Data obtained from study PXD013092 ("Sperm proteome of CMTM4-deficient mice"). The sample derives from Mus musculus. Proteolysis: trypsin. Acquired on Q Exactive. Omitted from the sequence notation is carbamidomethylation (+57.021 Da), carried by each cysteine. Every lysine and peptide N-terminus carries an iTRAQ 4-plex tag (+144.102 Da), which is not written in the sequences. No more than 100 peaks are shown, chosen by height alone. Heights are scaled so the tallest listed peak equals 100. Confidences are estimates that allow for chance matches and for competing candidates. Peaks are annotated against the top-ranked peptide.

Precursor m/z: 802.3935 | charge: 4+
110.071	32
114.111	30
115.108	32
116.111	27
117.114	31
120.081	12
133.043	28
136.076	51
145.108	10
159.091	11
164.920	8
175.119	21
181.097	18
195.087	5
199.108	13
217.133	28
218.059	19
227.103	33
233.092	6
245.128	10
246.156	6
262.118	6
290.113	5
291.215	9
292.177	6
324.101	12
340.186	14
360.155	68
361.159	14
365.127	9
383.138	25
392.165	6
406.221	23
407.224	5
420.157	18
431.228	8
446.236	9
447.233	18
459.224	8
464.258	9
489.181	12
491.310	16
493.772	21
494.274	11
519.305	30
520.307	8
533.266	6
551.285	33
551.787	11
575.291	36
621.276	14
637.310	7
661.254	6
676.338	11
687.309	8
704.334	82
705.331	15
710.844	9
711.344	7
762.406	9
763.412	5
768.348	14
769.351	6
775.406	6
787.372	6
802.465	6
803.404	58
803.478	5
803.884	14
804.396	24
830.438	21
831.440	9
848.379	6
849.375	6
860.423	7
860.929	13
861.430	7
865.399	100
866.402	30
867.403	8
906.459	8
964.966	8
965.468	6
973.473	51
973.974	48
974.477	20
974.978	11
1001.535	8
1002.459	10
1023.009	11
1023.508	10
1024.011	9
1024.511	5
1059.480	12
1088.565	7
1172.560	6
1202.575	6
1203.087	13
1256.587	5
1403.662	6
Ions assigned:
- 114.111: reporter ion
- 115.108: reporter ion
- 116.111: reporter ion
- 117.114: reporter ion
- 120.081: immonium F
- 145.108: tag ion
- 159.091: immonium W
- 175.119: y1
- 246.156: b1
- 340.186: internal PEL
- 360.155: internal PFD
- 361.159: internal PFD isotope
- 446.236: y4
- 447.233: b3
- 459.224: internal VPFD
- 493.772: y9++
- 494.274: y9++ isotope
- 533.266: y5
- 551.285: y10++
- 551.787: y10++ isotope
- 575.291: b4
- 637.310: y12++
- 676.338: a5
- 687.309: b5-NH3
- 704.334: b5
- 705.331: b5 isotope
- 710.844: y13++
- 711.344: y13++ isotope
- 830.438: y8
- 831.440: y8 isotope
- 860.423: y15++
- 860.929: y15++ isotope
- 861.430: y15++ 2nd isotope
- 964.966: y17-NH3++
- 965.468: y17-NH3++ isotope
- 973.473: y17++
- 973.974: y17++ isotope
- 974.477: y17++ 2nd isotope
- 974.978: y17++ 3rd isotope
- 1023.009: y18++
- 1023.508: y18++ isotope
- 1024.011: y18++ 2nd isotope
- 1024.511: y18++ 3rd isotope
- 1202.575: y21++
- 1203.087: y21++ isotope
- 1256.587: y12-NH3
- 1403.662: y13-NH3
Possible identities:
1. TSNQEVPFDVPELWFGDDRPSLSPSSR (confident, 99%)
Elemental formula: C139[13C]3H212N37[15N]O47; Calculated monoisotopic mass: 3205.5438 Da; Precursor mass error: +0.3 ppm; Organism: Mus musculus